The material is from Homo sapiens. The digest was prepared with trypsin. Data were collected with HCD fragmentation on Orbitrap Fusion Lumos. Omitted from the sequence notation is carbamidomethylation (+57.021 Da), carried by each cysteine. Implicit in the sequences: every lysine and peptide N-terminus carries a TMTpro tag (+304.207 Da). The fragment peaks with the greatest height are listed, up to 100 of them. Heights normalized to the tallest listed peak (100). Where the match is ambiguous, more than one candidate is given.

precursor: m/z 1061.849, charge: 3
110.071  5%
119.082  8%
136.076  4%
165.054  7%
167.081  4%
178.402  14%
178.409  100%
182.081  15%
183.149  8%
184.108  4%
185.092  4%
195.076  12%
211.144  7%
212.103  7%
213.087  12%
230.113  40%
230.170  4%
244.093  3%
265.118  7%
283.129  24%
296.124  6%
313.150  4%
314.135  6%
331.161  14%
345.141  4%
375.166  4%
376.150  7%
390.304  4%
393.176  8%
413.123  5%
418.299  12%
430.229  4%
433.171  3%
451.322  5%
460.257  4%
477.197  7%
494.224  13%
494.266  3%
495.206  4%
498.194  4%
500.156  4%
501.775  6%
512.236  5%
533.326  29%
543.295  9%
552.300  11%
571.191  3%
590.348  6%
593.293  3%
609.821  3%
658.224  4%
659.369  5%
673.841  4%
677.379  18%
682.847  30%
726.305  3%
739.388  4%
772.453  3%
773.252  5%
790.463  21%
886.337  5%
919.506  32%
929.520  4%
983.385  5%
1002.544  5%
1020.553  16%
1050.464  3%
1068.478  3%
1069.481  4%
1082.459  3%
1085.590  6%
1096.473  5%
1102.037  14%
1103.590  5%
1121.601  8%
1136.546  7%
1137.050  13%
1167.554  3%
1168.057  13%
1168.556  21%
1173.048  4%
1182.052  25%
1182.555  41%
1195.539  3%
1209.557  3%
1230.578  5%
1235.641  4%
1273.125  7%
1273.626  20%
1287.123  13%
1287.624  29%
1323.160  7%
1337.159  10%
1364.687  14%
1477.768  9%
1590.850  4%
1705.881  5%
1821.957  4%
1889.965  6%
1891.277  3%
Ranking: {"LDGSLETTNEILDSASHDCPLVTQTY": "99%"}
Modified residues: only the fixed ones
Molecular formula: C129[13C]7H216N32[15N]2O51S
Monoisotopic mass: 3182.5250 Da
Matched intensity: 46%
Bond coverage: 20 of 25
Source protein: WD repeat domain phosphoinositide-interacting protein 2 (WIPI2, Q9Y4P8)
Cleavage: one end was not made by the enzyme
Order not shown by the fragments: S14-D18, T23-Q24
Ion assignments: 182.081 (y1) | 283.129 (y2) | 512.236 (y4) | 418.299 (b1) | 533.326 (b2) | 590.348 (b3) | 677.379 (b4) | 790.463 (b5) | 919.506 (b6) | 1020.553 (b7) | 1121.601 (b8) | 1235.641 (b9) | 1364.687 (b10) | 1477.768 (b11) | 1590.850 (b12) | 1705.881 (b13) | 1102.037 (b18 2+) | 1182.052 (b19 2+) | 1230.578 (b20 2+) | 1287.123 (b21 2+) | 265.118 (y2-H2O) | 393.176 (y3-H2O) | 494.224 (y4-H2O) | 495.206 (y4-NH3) | 593.293 (y5-H2O) | 659.369 (b4-H2O) | 772.453 (b5-H2O) | 1002.544 (b7-H2O) | 1103.590 (b8-H2O) | 1173.048 (b19-H2O 2+) | 390.304 (a1) | 313.150 (TQT-H2O internal) | 331.161 (TQT internal) | 345.141 (TNE internal) | 413.123 (HDC internal) | 430.229 (VTQT internal) | 500.156 (SHDC internal) | 110.071 (immonium H) | 136.076 (immonium Y) | 1182.555 (b19 2+ 13C) | 1287.624 (b21 2+ 13C)